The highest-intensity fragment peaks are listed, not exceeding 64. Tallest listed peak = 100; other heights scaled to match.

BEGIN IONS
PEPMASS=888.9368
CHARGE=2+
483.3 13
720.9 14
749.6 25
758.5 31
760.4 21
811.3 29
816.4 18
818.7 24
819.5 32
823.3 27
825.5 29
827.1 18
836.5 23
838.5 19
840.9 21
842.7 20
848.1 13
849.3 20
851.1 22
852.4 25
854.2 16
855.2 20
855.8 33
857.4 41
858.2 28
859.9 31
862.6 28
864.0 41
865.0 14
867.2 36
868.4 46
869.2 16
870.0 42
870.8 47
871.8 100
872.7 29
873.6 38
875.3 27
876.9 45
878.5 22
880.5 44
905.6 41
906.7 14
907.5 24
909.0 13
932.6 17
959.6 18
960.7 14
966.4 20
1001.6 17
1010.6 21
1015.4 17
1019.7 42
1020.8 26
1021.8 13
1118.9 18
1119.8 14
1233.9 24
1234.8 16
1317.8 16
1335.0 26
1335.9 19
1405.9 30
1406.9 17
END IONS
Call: SAAAAATDVNSPSSSLEAK (leaning)
Observed mass: 1775.859 Da
Fragment matches:
mz,ion
758.5,b9
818.7,y8
905.6,y9
906.7,y9 M+1
959.6,b11
1019.7,y10
1020.8,y10 M+1
1118.9,y11
1119.8,y11 M+1
1233.9,y12
1234.8,y12 M+1
1317.8,b15 or y13-NH3
1335.0,y13
1335.9,y13 M+1
1405.9,y14
1406.9,y14 M+1

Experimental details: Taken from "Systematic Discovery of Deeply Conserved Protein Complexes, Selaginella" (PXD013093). Sample: Selaginella moellendorffii. Recorded for this sample: run type: fraction series; material: green tissue; extract: native protein extract, size exclusion chromatography; fraction: SEC fraction 23. The proteins were cleaved with trypsin. Note that the instrument was Orbitrap Fusion Lumos. Low-resolution MS/MS; allow 0.5 m/z on fragment masses.